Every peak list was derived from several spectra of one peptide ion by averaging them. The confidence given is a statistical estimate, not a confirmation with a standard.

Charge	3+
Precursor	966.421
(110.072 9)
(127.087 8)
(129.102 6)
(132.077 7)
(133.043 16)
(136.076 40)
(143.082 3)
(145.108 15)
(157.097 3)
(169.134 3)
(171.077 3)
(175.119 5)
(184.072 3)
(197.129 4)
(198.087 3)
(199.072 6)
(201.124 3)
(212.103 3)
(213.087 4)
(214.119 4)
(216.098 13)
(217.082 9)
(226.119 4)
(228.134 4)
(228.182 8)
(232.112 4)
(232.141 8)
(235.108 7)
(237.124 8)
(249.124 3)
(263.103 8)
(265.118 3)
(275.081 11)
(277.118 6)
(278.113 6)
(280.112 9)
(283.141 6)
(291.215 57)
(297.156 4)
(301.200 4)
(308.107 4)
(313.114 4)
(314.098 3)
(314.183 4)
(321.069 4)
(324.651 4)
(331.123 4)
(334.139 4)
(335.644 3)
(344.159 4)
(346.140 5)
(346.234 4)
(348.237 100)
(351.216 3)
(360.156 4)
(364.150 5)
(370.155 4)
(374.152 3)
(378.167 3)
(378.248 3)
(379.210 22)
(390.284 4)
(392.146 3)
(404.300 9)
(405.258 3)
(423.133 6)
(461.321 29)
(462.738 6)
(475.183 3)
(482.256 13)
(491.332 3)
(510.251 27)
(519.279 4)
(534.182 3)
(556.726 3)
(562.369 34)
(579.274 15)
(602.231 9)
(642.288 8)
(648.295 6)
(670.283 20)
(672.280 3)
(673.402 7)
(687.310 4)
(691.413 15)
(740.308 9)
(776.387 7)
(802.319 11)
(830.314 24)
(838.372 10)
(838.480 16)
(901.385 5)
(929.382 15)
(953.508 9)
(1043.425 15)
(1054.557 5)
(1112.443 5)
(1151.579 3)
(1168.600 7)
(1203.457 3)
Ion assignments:
291.215 y1
348.237 y2
461.321 y3
562.369 y4
691.413 y5
838.480 y6
953.508 y7
1054.557 y8
1168.600 y9
232.141 b1
379.210 b2
510.251 b3
670.283 b4
830.314 b5
929.382 b6
1043.425 b7
1203.457 b8
673.402 y5-H2O
1151.579 y9-NH3
351.216 a2
482.256 a3
642.288 a4
802.319 a5
901.385 a6
198.087 int NT-H2O
199.072 int DT-H2O
214.119 int VN
216.098 int NT
217.082 int DT
235.108 int FD-CO
237.124 int TY-CO
249.124 int FE-CO
263.103 int FD
265.118 int TY
275.081 int NC[+57.0215]
277.118 int FE
278.113 int YN
280.112 int C[+57.0215]F-CO
308.107 int C[+57.0215]F
313.114 int NTD-H2O
321.069 int C[+57.0215]C[+57.0215]
331.123 int NTD
346.140 int FDT-H2O
360.156 int FET-H2O
364.150 int FDT
374.152 int C[+57.0215]VN
378.167 int FET
392.146 int DFE
423.133 int C[+57.0215]FD
534.182 int C[+57.0215]C[+57.0215]VN
133.043 C(cam) immonium
136.076 Y immonium
145.108 cleaved tag
Proposed peptide: [+144.1021]-SFMC[+57.0215]C[+57.0215]VNC[+57.0215]FDTYNTDFETIGK[+144.1021]
Match probability: 99%
Modifications: an iTRAQ 4-plex tag on the N-terminus, carbamidomethylation on C4, carbamidomethylation on C5, carbamidomethylation on C8 and an iTRAQ 4-plex tag on K21
Share of listed intensity explained: 74%

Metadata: The sample originates from Plasmodium falciparum. Ion dissociation was performed by HCD.